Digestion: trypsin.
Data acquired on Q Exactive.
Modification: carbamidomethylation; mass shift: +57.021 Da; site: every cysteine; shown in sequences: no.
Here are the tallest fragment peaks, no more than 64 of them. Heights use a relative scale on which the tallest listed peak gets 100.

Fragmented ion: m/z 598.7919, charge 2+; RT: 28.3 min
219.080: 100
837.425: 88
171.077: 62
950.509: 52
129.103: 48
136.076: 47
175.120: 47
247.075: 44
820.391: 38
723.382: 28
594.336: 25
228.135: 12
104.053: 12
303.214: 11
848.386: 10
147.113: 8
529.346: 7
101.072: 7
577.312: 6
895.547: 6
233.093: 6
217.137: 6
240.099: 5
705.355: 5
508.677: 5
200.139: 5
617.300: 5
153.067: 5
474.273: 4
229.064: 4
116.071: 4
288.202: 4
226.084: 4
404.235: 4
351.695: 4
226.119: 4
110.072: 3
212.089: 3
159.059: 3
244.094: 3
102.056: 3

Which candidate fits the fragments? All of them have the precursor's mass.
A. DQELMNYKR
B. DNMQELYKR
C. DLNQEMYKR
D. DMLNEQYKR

Answer: D, DMLNEQYKR. Matching b and y ions: 3 for A, 2 for B, 2 for C and 7 for D.

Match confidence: 99%
Fragment matches: 175.120 is y1, 303.214 is y2, 594.336 is y4, 723.382 is y5, 837.425 is y6, 950.509 is y7, 247.075 is b2, 577.312 is y4-17, 820.391 is y6-17, 229.064 is b2-18, 219.080 is a2, 200.139 is internal-LN-28, 226.084 is internal-NE-18, 228.135 is internal-LN, 244.094 is internal-NE, 101.072 is immonium Q, 102.056 is immonium E, 104.053 is immonium M, 136.076 is immonium Y